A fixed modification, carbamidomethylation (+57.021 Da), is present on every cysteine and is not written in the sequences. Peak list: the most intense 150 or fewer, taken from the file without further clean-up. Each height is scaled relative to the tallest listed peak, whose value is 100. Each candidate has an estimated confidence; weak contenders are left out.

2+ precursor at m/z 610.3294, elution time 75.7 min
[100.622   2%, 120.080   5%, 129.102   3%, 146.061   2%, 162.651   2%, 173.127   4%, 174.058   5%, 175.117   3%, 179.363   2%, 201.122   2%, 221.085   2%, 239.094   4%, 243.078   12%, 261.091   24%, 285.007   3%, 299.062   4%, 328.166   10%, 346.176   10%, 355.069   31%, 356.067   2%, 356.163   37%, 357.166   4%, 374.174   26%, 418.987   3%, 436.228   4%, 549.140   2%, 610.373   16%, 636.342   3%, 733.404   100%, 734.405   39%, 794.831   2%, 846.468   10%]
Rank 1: [Acetyl]-MSLIPSIFGGR
Match confidence: 0.99
Could also be: -
Elemental formula: C55H90N14O15S
Explained intensity: 77%
Cleavages seen: 7 of 10
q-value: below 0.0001
Measured neutral mass: 1218.644 Da
Annotation: 733.404 = y7, 734.405 = y7 iso1, 356.163 = b3-H2O, 374.174 = b3, 261.091 = b2, 243.078 = b2-H2O, 346.176 = a3, 846.468 = y8, 120.080 = Imm-F, 174.058 = b1, 173.127 = internal SL-CO, 436.228 = y4, 357.166 = b3-H2O iso1, 175.117 = y1, 636.342 = y6, 201.122 = internal SL, 146.061 = a1

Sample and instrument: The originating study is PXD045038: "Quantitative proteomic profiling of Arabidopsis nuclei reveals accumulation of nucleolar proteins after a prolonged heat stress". Organism: Arabidopsis thaliana. Conditions of this sample: strain: Col-0; material: seedling nuclei; time: 15-day-old seedlings; medium: MS medium with 1% sucrose; extract: nuclear protein extract. The enzyme used for digestion was trypsin. The spectra were recorded on Q Exactive Plus.